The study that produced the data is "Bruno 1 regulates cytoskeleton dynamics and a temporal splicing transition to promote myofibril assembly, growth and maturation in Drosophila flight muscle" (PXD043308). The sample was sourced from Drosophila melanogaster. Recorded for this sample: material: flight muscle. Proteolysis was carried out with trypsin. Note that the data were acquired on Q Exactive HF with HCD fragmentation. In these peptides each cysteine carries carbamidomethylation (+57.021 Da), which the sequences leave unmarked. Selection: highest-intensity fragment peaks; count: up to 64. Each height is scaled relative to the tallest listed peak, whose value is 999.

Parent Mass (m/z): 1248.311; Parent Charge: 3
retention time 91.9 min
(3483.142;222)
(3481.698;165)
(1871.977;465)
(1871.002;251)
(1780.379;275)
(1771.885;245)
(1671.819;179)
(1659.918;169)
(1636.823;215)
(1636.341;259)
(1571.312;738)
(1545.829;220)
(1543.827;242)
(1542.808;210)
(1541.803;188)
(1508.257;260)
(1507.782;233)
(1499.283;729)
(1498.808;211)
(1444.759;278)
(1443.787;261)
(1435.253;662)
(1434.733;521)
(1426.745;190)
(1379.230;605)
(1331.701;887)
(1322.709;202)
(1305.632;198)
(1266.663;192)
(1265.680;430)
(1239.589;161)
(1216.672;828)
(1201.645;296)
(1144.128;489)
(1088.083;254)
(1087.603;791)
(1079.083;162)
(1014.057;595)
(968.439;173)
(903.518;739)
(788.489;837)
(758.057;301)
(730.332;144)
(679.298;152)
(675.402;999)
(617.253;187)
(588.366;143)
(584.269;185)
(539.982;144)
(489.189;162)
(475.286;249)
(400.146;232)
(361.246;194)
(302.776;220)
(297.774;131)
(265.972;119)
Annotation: 361.246: y3; 475.286: y4; 584.269: b7-H2O; 588.366: y5; 675.402: y6; 730.332: b9; 788.489: y7; 903.518: y8; 968.439: b11-H2O; 1014.057: y18²⁺; 1079.083: y19-NH3²⁺; 1087.603: y19²⁺; 1144.128: y20²⁺; 1201.645: y21²⁺; 1216.672: y11; 1265.680: y22²⁺; 1331.701: y12; 1379.230: y24²⁺; 1434.733: y25-NH3²⁺; 1498.808: y26-NH3²⁺; 1542.808: y27²⁺; 1545.829: y14; 1571.312: y28²⁺; 1871.002: y17
Leading candidate: AIGSGSEGAQQNLQDLFRPDLTLDEAIDISLNTLK (confidence 0.99)
Mods: none | Formula: C161H264N44O58 | Theoretical neutral mass: 3741.9061 Da | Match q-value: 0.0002 | Source protein: Proteasome subunit alpha type-5 (Prosalpha5, Q95083) | Taxon: Drosophila melanogaster